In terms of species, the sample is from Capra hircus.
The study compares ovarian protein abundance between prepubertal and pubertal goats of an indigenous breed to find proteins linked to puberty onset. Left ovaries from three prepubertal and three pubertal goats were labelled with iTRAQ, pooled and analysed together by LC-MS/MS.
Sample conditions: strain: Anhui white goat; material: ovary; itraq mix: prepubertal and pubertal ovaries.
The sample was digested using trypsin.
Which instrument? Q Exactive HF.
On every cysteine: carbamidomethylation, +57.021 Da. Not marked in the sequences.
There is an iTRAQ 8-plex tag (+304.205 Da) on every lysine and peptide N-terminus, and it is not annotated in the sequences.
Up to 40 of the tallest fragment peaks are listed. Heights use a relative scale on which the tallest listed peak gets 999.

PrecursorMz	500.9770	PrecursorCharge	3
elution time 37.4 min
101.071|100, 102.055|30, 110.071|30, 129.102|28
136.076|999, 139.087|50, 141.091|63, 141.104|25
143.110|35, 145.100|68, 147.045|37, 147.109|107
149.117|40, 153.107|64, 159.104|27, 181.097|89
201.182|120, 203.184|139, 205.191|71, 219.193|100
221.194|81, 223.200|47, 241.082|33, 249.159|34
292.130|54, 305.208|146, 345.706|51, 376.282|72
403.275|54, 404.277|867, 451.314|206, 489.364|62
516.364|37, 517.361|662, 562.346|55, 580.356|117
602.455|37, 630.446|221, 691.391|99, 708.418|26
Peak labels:
136.076 → imm(Y)
404.277 → b1
517.361 → b2
630.446 → b3
451.314 → y1
305.208 → whole tag
580.356 → y2
101.071 → imm(Q)
691.391 → y3-17
376.282 → a1
489.364 → a2
562.346 → y2-18
345.706 → y3-18^2+
602.455 → a3
102.055 → imm(E)
708.418 → y3
Candidates:
1. VIIYQEK [0.99]
Molecular formula: C56[13C]14H117N15[15N]2O18; Monoisotopic mass: 1499.9173 Da; Mass error: -5.4 ppm; Matched intensity: 72%; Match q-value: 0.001; Precursor neutral mass: 1499.909 Da; Order taken from the database: none